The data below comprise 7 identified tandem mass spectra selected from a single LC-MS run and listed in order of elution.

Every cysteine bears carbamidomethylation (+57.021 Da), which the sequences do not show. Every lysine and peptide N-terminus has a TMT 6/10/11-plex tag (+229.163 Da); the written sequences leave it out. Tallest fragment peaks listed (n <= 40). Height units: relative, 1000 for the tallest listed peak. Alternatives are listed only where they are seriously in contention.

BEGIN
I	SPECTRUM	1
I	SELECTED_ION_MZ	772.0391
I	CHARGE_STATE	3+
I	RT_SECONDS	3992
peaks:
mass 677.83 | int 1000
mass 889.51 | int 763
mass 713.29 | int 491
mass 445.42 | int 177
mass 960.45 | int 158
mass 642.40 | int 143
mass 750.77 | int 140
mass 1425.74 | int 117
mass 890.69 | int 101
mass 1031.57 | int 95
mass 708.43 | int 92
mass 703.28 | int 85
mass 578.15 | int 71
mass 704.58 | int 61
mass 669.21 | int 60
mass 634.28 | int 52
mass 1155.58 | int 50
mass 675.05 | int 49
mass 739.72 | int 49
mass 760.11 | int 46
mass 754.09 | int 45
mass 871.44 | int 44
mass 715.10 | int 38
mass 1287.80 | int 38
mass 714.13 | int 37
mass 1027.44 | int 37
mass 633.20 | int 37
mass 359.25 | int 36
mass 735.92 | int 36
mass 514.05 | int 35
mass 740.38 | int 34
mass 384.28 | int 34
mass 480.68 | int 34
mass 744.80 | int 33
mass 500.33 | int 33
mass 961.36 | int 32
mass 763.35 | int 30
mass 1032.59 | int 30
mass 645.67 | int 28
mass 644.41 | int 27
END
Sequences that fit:
1. GGEM[Oxidation]M[Oxidation]PYQQAAPGTTSSALR (90%)
Elemental formula: C93[13C]4H157N26[15N]O34S2
From protein: V-type proton ATPase subunit a (PAPYR_10425, A0ABQ8U8U1)
Residues: 164-183
Organism: Paratrimastix pyriformis
Observed mass: 2313.095 Da
Peak annotations:
* 359.25 = y3
* 445.42 = y9++ or a3
* 480.68 = y10++
* 634.28 = y6
* 642.40 = b9++
* 644.41 = y13++
* 677.83 = b10++
* 704.58 = b11-H2O++
* 713.29 = b11++
* 871.44 = y9-H2O
* 889.51 = y9
* 890.69 = y9 13C
* 960.45 = y10
* 961.36 = y10 13C
* 1027.44 = b7
* 1031.57 = y11
* 1032.59 = y11 13C
* 1155.58 = b8
* 1287.80 = y13
* 1425.74 = b11

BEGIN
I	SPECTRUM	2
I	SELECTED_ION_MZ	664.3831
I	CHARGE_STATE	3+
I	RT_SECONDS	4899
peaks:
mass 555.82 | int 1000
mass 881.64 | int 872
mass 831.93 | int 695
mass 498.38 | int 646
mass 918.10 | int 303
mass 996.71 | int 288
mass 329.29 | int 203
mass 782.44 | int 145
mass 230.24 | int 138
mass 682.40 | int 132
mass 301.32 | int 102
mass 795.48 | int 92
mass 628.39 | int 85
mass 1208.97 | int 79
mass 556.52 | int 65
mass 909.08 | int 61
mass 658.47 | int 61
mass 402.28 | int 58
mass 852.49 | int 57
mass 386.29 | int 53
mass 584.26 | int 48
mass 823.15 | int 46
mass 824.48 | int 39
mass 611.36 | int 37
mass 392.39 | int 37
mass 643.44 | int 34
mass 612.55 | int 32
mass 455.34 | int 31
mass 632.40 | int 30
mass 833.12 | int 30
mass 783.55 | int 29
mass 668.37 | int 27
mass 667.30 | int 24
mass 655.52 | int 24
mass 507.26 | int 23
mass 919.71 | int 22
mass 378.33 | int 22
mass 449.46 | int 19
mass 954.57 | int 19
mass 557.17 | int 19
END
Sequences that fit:
1. VPKPDDGPVPENLR (99%)
Elemental formula: C83[13C]8H149N21[15N]2O26
From protein: purine-nucleoside phosphorylase (PAPYR_1959, A0ABQ8UQF9)
Residues: 7-20
Organism: Paratrimastix pyriformis
Observed mass: 1990.127 Da
Peak annotations:
* 301.32 = a1
* 329.29 = b1
* 392.39 = b3++
* 402.28 = y3
* 498.38 = b5++
* 556.52 = y10++
* 584.26 = b7++
* 611.36 = y5-NH3
* 628.39 = y5
* 658.47 = precursor-H2O+++
* 682.40 = b9++
* 795.48 = b11++
* 823.15 = y13-H2O++
* 824.48 = y7
* 831.93 = y13++
* 852.49 = b12++
* 881.64 = y8
* 909.08 = b13++
* 996.71 = y9

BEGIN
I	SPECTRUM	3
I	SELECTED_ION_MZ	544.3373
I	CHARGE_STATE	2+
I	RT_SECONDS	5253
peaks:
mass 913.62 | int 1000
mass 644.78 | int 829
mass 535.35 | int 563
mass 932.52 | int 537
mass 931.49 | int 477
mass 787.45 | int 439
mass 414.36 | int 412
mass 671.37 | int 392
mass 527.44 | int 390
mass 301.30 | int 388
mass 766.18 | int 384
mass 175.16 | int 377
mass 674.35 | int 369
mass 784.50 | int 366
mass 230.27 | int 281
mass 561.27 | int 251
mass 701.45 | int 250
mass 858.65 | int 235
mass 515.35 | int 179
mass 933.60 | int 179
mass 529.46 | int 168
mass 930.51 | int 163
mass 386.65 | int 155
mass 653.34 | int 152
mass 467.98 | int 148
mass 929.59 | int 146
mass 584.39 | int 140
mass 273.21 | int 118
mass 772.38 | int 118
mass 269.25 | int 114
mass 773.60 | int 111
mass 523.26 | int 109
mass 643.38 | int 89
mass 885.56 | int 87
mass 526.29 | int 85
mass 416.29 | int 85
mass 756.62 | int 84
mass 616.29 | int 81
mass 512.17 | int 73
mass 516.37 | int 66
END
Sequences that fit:
1. AILGSLER (99%)
Elemental formula: C45[13C]4H87N12[15N]O14
From protein: threonine--tRNA ligase (PAPYR_30, A0ABQ8UUP6)
Residues: 591-598
Organism: Paratrimastix pyriformis
Observed mass: 1086.660 Da
Peak annotations:
* 175.16 = y1
* 273.21 = a1
* 301.30 = b1
* 414.36 = b2
* 527.44 = b3
* 535.35 = precursor-H2O++
* 561.27 = y5
* 584.39 = b4
* 653.34 = b5-H2O
* 671.37 = b5
* 674.35 = y6
* 784.50 = b6
* 787.45 = y7
* 885.56 = a7
* 913.62 = b7

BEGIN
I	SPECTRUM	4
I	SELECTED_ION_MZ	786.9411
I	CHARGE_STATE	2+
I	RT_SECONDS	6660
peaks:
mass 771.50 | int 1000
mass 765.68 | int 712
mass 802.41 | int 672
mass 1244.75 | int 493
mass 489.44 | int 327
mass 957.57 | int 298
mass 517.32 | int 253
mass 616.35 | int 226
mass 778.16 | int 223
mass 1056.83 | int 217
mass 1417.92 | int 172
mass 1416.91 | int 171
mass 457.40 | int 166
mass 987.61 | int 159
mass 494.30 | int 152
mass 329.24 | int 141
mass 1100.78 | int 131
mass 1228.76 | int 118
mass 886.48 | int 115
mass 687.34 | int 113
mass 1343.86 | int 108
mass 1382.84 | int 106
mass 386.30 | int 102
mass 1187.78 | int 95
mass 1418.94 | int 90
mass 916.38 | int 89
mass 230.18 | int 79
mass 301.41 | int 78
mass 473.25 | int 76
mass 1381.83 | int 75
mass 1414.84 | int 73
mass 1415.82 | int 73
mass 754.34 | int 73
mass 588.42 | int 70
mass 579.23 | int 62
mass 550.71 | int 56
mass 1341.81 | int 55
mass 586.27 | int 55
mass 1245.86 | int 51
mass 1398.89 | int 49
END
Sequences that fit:
1. VGMVADNALGAIGR (99%)
Elemental formula: C64[13C]4H118N19[15N]O20S
From protein: Importin beta-2 subunit family protein (PAPYR_370, A0ABQ8UVJ9)
Residues: 1042-1055
Organism: Paratrimastix pyriformis
Observed mass: 1571.868 Da
Peak annotations:
* 301.41 = a1
* 329.24 = b1
* 386.30 = b2
* 473.25 = y5
* 489.44 = a3
* 517.32 = b3
* 586.27 = y6
* 588.42 = a4
* 616.35 = b4
* 687.34 = b5
* 754.34 = y8-NH3
* 771.50 = y8
* 778.16 = precursor-H2O++
* 802.41 = b6
* 886.48 = y9
* 916.38 = b7
* 957.57 = y10
* 987.61 = b8
* 1056.83 = y11
* 1100.78 = b9
* 1187.78 = y12
* 1228.76 = b11
* 1244.75 = y13
* 1245.86 = y13 13C
* 1341.81 = b12
* 1381.83 = b13-NH3
* 1398.89 = b13

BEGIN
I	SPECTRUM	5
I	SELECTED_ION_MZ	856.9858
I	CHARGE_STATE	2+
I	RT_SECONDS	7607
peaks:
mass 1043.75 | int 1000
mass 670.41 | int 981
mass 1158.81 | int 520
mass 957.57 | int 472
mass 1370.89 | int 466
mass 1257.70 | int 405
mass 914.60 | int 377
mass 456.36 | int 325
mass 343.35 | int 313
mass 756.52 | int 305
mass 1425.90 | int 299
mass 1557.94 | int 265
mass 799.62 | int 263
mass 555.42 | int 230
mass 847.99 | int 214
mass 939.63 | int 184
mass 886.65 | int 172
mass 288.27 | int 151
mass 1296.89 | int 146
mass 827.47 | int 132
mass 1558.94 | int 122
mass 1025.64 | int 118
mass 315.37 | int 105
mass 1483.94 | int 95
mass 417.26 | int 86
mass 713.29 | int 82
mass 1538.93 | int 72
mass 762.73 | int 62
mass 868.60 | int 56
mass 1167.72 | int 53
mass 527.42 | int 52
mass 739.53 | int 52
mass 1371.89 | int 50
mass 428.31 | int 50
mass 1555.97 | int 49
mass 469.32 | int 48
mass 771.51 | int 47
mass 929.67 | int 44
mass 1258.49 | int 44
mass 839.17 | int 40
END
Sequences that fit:
1. LLVDESAPLEELR (99%)
Elemental formula: C73[13C]4H130N17[15N]O25
From protein: DNA-directed RNA polymerase III subunit RPC8 (PAPYR_8482, A0ABQ8UCX6)
Residues: 211-223
Organism: Paratrimastix pyriformis
Observed mass: 1711.957 Da
Peak annotations:
* 288.27 = y2
* 315.37 = a1
* 343.35 = b1
* 417.26 = y3
* 428.31 = a2
* 456.36 = b2
* 527.42 = a3
* 555.42 = b3
* 670.41 = b4
* 739.53 = y6-NH3
* 756.52 = y6
* 771.51 = a5
* 799.62 = b5
* 827.47 = y7
* 847.99 = precursor-H2O++
* 868.60 = b6-H2O
* 886.65 = b6
* 914.60 = y8
* 929.67 = a7
* 939.63 = b7-H2O
* 957.57 = b7
* 1025.64 = y9-H2O
* 1043.75 = y9
* 1158.81 = y10
* 1167.72 = b9
* 1257.70 = y11
* 1296.89 = b10
* 1370.89 = y12
* 1371.89 = y12 13C
* 1425.90 = b11
* 1538.93 = b12

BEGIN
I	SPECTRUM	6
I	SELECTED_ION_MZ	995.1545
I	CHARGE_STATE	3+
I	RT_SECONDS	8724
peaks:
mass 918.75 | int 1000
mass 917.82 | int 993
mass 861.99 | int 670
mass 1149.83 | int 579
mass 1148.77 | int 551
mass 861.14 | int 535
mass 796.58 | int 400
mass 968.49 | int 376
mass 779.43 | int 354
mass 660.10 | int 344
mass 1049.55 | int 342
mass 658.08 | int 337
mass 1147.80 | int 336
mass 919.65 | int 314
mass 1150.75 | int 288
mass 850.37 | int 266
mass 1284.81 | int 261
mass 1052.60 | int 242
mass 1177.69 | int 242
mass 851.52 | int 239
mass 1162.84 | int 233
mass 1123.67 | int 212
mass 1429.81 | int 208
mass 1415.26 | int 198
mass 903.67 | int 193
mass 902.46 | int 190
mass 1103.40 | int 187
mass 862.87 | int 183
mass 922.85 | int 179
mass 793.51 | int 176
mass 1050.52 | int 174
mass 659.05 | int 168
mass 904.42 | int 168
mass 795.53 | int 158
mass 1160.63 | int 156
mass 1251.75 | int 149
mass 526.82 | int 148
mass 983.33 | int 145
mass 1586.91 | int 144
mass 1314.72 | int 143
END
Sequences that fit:
1. SVTFDAMAAQFGVDHQFLENELER (99%)
Elemental formula: C129[13C]4H200N33[15N]O42S
From protein: 26S proteasome non-ATPase regulatory subunit 6 (PAPYR_412, A0ABQ8UVM7)
Residues: 451-474
Organism: Paratrimastix pyriformis
Observed mass: 2982.442 Da
Peak annotations:
* 526.82 = b8++
* 658.08 = y10++
* 660.10 = y5
* 779.43 = b5
* 793.51 = y13++
* 850.37 = b6
* 902.46 = y7
* 904.42 = b15++
* 1049.55 = y8
* 1050.52 = y8 13C
* 1052.60 = b8
* 1103.40 = y19++
* 1123.67 = b9
* 1160.63 = y20++ or y9-NH3
* 1162.84 = b19++
* 1177.69 = y9
* 1251.75 = b10
* 1284.81 = y22++
* 1314.72 = y10
* 1429.81 = y11

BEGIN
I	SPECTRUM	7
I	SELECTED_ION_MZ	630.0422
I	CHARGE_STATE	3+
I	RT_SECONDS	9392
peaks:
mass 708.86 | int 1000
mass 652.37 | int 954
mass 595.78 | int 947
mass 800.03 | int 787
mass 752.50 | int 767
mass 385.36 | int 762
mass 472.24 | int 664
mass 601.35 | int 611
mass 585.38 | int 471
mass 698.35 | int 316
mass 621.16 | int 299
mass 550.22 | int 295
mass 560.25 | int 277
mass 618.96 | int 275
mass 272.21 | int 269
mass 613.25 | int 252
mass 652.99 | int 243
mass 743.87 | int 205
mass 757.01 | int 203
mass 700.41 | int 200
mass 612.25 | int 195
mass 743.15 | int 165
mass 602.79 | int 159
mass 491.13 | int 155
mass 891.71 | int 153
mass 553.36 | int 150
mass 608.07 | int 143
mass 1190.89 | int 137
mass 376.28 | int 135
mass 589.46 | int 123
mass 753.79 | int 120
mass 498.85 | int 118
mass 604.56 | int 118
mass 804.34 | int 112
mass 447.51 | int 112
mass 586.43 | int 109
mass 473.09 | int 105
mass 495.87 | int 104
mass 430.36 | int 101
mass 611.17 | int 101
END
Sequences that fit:
1. VFLTSGGVEAILSLPR (90%)
Elemental formula: C84[13C]4H147N20[15N]O24
From protein: Uncharacterized protein (PAPYR_8373, A0ABQ8UEW4)
Residues: 401-416
Organism: Paratrimastix pyriformis
Observed mass: 1887.105 Da
Peak annotations:
* 272.21 = y2
* 385.36 = y3
* 472.24 = y4
* 473.09 = y4 13C
* 495.87 = b8++
* 560.25 = b9++
* 585.38 = y5
* 586.43 = y5 13C
* 589.46 = b3
* 595.78 = b10++
* 652.37 = b11++
* 698.35 = y6
* 708.86 = b12++
* 752.50 = b13++
* 800.03 = b14-H2O++
* 891.71 = b7

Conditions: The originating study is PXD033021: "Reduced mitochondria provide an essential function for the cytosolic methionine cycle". Species of origin: Paratrimastix pyriformis. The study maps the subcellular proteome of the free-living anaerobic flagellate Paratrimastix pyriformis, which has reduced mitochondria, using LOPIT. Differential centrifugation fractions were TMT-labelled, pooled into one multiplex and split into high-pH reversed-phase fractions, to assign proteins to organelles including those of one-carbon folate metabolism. The peptides result from digestion with trypsin. MS2 spectra: CID, acquired on Orbitrap Fusion. Fragment m/z values are accurate only to about 0.5.